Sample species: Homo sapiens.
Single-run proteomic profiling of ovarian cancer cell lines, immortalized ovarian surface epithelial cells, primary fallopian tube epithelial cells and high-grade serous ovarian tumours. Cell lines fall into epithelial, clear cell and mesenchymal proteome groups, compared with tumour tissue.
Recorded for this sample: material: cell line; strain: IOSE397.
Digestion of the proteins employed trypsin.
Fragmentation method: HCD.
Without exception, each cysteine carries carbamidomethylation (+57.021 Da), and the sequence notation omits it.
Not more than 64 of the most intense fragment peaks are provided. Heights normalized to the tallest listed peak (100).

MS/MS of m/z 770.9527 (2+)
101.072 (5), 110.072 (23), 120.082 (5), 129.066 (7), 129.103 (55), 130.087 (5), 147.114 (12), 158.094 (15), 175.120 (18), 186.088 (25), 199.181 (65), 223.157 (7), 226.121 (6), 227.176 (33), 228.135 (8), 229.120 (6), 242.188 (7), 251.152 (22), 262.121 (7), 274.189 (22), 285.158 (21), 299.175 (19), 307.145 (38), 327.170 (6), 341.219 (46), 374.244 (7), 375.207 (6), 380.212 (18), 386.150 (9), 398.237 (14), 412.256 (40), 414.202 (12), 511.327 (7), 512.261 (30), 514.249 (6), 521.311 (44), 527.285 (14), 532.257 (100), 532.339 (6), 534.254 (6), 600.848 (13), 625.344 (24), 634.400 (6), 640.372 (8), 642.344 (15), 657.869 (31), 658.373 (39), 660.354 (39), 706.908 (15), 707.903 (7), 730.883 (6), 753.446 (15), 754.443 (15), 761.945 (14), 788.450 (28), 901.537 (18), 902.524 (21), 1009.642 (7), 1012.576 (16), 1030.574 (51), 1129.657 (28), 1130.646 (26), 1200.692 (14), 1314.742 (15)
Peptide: LINAVELKKPQCK
Reliability: 99%
Precursor mass error: +6.6 ppm
Intensity explained: 69%
Bonds covered: 10 of 12
Taxon: Homo sapiens
Order not fixed by the main ion series: P10-Q11
Annotation:
mz,ion
147.114,y1
307.145,y2
532.257,y4
660.354,y5
788.450,y6
901.537,y7
1030.574,y8
1129.657,y9
1200.692,y10
600.848,y10++
1314.742,y11
657.869,y11++
227.176,b2
341.219,b3
412.256,b4
511.327,b5
640.372,b6
753.446,b7
1009.642,b9
129.103,y1-H2O
130.087,y1-NH3
514.249,y4-H2O
1012.576,y8-H2O
199.181,a2
761.945,prec-H2O++
158.094,NA-CO internal
186.088,NA internal
226.121,PQ internal
228.135,IN internal
229.120,VE internal
242.188,LK internal
285.158,NAV internal
299.175,INA internal
386.150,PQC internal
414.202,NAVE internal
101.072,Q immonium
658.373,y11++ 13C